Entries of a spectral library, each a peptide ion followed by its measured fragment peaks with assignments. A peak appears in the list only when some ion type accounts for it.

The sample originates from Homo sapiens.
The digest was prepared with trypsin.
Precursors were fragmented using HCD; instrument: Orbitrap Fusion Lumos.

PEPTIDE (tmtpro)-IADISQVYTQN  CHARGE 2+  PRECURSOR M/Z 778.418
136.076|2184 = immonium Y / 243.109|3328 = y2-H2O / 244.092|1842 = y2-NH3 / 261.119|1565 = y2 / 362.166|1196 = y3 / 390.305|1427 = a1 / 418.299|4137 = b1 / 489.335|1703 = b2 / 604.363|8689 = b3 / 717.447|4716 = b4
786.468|2667 = b5-H2O / 804.479|2807 = b5 / 914.526|3327 = b6-H2O / 932.537|9999 = b6 / 1031.605|5501 = b7 / 1194.667|1535 = b8
Confidence: high